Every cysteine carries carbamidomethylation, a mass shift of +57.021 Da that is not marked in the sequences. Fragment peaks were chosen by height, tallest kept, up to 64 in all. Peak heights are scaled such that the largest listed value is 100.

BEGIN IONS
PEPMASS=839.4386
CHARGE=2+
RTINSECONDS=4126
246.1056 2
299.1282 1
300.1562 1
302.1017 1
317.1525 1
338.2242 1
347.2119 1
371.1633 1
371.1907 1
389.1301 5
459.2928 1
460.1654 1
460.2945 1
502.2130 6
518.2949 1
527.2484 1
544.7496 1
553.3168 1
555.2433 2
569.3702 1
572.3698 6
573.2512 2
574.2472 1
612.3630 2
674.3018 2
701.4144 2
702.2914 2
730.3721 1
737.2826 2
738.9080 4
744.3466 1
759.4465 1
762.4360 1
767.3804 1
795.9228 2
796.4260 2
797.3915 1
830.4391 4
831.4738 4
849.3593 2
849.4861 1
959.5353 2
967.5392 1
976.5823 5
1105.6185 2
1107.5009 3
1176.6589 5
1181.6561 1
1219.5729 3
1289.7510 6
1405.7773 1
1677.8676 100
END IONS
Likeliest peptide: SDADLAEFKEIIQAK
ID confidence: 99%
Molecular formula: C74H120N18O26 | Precursor mass error: +0.3 ppm | Cleavages seen: 9 of 14 | Source protein: Transcriptional regulator, TraR/DksA family (SAMN05444388_109111, A0A1M5S3S5) | Organism: Flavobacterium johnsoniae | Cleavage: one end was not made by the enzyme | Order taken from the database: D2-D4, I12-K15
Fragment ions:
246.1056 a3
300.1562 int ADL
371.1907 int ADLA
389.1301 b4
459.2928 y4
502.2130 b5
518.2949 int FKEI
544.7496 b10-18^2
553.3168 y9^2
555.2433 b6-18
572.3698 y5
573.2512 b6
674.3018 a7
701.4144 y6
702.2914 b7
795.9228 y14^2
796.4260 y14^2+i
830.4391 precursor-18^2
849.3593 b8
976.5823 y8
1105.6185 y9
1176.6589 y10
1219.5729 b11
1289.7510 y11
1677.8676 precursor

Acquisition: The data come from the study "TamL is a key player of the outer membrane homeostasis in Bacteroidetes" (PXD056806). Species sampled: Flavobacterium johnsoniae. Outer membrane or OMV proteins digested by FASP with trypsin; nanoLC (C18 Aurora 25 cm, 60 min gradient) on timsTOF Pro with DDA-PASEF. Experimental condition: medium: CYE medium. Proteins were digested with trypsin. Analysis was carried out on timsTOF Pro.